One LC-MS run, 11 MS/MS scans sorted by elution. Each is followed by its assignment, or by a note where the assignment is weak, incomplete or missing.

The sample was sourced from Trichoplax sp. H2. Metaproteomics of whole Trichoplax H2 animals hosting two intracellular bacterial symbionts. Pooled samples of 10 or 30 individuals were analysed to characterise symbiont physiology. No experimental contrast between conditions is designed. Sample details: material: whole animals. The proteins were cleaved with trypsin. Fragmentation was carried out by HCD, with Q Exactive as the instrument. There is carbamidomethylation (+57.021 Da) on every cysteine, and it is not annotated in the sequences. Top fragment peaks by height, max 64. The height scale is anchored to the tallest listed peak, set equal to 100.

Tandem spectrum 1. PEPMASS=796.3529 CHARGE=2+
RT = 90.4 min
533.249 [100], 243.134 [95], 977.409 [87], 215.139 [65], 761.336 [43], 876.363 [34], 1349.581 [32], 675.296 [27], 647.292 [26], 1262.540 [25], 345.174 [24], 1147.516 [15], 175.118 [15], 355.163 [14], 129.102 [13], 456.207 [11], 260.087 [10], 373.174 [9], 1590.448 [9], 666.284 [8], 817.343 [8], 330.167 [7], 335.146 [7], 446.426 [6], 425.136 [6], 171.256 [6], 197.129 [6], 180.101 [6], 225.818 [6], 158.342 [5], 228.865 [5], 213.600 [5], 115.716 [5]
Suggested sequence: no confident match

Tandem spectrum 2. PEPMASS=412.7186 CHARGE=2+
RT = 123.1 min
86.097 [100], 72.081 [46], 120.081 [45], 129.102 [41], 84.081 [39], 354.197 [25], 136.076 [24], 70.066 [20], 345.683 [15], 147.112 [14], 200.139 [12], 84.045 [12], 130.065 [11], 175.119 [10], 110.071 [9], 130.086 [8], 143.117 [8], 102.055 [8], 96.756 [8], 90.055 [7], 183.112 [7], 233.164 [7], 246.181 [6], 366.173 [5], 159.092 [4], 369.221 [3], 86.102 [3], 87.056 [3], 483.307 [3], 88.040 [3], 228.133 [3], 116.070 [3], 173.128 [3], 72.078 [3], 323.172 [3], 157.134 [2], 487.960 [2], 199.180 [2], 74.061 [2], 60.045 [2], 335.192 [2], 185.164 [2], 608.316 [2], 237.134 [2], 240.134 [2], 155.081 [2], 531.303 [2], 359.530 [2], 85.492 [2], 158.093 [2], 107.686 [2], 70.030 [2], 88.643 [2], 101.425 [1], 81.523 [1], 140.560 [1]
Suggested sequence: none found

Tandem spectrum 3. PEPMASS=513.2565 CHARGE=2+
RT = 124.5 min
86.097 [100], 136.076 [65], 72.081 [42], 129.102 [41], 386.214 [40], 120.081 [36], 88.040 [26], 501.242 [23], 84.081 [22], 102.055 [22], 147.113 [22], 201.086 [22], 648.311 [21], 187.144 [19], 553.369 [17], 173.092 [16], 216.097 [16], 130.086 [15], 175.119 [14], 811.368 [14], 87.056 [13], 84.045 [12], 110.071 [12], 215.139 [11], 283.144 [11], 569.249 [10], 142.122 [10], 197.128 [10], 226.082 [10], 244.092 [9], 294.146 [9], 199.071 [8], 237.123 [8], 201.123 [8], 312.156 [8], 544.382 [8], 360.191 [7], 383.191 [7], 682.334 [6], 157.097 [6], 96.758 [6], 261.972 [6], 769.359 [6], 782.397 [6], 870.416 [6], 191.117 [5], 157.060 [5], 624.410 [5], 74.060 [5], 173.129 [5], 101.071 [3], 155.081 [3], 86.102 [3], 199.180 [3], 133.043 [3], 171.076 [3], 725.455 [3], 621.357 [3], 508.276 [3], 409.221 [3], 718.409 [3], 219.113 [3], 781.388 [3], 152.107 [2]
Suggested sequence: unassigned

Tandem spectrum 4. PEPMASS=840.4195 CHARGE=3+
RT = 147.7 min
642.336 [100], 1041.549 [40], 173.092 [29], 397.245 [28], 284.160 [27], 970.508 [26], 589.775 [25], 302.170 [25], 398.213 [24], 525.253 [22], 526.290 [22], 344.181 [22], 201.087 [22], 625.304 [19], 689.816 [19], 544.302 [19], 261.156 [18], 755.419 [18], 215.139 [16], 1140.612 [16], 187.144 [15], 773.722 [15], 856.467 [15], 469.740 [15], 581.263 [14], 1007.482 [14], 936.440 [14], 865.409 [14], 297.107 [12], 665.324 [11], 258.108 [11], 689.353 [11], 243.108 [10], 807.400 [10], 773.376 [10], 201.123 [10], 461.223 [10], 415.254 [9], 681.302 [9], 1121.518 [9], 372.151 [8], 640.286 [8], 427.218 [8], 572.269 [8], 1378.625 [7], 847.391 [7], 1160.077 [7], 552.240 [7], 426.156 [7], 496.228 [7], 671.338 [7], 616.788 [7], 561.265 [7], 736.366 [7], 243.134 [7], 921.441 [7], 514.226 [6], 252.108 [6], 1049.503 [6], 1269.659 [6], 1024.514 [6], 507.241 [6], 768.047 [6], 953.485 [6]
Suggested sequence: none found
Some peaks fit a peptide that may have been co-isolated: AEPSEHTIAANQEVANTLPFHNK, 3+, precursor 840.08. Ions: 201.087: b2, 261.156: y2, 398.213: y3, 642.336: y5, 755.419: y6, 856.467: y7, 865.409: b8, 936.440: b9, 970.508: y8, 1007.482: b10, 1041.549: y9, 1121.518: b11, 1140.612: y10, 1269.659: y11, 1378.625: b13

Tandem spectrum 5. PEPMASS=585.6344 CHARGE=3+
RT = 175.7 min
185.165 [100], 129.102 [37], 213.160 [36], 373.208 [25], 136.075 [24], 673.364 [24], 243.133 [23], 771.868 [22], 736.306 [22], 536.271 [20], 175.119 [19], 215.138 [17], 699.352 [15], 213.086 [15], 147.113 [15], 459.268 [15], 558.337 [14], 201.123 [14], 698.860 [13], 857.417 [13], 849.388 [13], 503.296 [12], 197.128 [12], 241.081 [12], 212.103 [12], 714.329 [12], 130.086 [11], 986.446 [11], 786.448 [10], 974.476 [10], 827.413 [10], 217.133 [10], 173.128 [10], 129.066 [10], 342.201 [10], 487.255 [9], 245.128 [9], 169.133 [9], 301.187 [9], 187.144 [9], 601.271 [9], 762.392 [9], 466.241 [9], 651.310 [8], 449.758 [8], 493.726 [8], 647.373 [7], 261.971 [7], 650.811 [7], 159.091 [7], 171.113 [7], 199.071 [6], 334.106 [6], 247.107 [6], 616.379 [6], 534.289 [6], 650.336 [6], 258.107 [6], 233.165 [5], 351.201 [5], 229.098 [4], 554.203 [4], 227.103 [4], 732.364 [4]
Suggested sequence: no reliable match
Some peaks fit a peptide that may have been co-isolated: ADM[Oxidation]VKPGAAIIDVGINR, 3+, precursor 585.99. Ions: 175.119: y1, 334.106: b3, 459.268: y4, 558.337: y5, 673.364: y6, 786.448: y7, 857.417: b9

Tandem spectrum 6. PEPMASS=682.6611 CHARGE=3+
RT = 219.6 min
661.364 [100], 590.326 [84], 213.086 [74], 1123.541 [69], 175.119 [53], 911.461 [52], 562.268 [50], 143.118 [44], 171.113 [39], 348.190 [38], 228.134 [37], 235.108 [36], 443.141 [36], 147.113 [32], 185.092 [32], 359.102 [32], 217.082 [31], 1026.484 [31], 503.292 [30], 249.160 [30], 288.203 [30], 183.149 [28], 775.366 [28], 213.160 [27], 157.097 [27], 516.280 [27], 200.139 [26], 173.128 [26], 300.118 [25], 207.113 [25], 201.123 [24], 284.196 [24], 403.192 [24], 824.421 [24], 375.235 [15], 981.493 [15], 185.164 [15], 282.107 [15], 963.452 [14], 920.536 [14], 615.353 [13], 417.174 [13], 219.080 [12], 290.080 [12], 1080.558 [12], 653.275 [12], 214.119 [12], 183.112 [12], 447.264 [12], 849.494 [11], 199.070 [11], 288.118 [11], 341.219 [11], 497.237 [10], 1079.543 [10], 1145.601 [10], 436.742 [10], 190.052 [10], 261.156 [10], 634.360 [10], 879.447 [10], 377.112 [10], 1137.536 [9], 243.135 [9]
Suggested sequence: no peptide assigned
Some peaks fit a peptide that may have been co-isolated: YALVCESVPDSYASQSLR, 3+, precursor 682.33. Ions: 175.119: y1, 235.108: b2, 288.203: y2, 348.190: b3, 375.235: y3, 447.264: b4, 503.292: y4, 590.326: y5, 661.364: y6, 824.421: y7, 911.461: y8, 1026.484: y9, 1123.541: y10

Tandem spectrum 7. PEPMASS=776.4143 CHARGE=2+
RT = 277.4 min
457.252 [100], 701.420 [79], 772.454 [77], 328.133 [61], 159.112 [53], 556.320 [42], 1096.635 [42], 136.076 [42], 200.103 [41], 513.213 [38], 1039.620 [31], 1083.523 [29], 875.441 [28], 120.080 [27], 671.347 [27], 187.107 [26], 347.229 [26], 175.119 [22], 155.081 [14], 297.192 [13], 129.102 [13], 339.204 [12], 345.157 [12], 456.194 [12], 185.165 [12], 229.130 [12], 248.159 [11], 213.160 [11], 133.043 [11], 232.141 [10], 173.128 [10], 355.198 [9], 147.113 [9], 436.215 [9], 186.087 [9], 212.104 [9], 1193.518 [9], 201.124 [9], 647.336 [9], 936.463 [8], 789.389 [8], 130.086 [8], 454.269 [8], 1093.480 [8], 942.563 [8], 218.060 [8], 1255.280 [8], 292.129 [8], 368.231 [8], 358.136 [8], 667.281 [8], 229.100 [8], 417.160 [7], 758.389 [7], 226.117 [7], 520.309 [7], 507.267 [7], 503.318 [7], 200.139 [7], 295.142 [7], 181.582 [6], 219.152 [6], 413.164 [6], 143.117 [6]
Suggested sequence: none found
Some peaks fit a peptide that may have been co-isolated: SVDDISNLYQTGCGFDVPQGR, 3+, precursor 776.69. Ions: 175.119: y1, 187.107: b2, 232.141: y2, 417.160: b4, 457.252: y4, 556.320: y5, 671.347: y6, 875.441: y8

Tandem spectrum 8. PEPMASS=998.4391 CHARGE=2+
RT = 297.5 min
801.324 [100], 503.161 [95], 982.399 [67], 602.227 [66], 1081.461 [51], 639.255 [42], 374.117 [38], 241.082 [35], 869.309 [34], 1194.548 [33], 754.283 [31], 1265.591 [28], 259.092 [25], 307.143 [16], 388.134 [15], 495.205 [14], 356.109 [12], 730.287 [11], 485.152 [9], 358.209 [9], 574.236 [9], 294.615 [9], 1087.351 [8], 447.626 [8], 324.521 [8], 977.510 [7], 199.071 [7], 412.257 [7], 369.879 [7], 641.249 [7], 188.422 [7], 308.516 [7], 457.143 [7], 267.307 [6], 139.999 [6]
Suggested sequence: unidentified

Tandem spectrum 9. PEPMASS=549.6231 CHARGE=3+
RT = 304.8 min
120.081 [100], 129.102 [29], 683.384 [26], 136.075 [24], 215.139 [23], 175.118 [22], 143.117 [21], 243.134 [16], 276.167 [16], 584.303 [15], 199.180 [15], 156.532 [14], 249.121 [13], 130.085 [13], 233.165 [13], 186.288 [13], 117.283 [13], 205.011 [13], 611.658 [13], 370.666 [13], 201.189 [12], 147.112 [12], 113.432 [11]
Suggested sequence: no confident match

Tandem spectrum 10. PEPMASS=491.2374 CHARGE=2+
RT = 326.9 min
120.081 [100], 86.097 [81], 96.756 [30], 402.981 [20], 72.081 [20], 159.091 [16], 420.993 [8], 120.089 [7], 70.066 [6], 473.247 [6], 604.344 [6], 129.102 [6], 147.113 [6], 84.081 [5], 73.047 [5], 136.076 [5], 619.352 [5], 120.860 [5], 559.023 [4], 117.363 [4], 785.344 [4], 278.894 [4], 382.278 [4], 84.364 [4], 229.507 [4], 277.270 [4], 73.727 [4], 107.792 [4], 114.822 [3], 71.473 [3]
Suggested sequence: none found

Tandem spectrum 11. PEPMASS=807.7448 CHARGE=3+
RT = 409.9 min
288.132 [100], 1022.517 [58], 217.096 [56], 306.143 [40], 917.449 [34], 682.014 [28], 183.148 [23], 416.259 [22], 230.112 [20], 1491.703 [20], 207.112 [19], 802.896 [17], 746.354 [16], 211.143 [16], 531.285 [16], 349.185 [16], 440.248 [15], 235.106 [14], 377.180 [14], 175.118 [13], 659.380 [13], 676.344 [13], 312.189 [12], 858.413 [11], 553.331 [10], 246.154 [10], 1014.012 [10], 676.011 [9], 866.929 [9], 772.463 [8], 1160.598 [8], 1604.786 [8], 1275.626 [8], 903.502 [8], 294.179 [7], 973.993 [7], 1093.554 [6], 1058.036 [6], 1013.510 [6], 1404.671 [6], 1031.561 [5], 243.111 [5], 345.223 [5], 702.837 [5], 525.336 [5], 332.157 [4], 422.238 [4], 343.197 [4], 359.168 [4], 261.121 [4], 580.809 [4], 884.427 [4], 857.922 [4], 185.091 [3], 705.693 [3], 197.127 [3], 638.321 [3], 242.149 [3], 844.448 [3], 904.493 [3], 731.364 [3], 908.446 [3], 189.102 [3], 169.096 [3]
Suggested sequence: unknown